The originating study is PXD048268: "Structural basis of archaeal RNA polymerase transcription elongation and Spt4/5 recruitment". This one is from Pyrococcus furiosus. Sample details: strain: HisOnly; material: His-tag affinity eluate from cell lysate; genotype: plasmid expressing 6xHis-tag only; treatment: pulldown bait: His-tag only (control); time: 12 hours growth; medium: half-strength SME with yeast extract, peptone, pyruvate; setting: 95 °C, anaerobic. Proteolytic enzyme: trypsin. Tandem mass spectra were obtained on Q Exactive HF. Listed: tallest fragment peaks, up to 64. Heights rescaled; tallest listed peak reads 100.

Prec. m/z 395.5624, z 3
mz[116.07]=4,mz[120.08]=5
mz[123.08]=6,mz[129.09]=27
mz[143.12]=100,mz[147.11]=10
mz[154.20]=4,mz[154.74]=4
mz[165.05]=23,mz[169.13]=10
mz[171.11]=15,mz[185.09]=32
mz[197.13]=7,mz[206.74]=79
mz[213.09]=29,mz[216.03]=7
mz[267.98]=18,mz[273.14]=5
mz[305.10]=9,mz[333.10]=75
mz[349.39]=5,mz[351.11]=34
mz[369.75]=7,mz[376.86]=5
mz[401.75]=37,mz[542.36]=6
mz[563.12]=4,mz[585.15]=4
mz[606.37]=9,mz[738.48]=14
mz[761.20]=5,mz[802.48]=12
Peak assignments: 147.11 is y1, 606.37 is y5, 802.48 is y7, 401.75 is y7++, 171.11 is b2, 369.75 is y7-CH4SO++, 143.12 is a2
Ranking: {"GLPDPVKM[Oxidation]IAK": "90%"}
PTMs: oxidation on M8
Elemental formula: C53H93N13O15S
Precursor error: +1.6 ppm
Intensity explained: 31%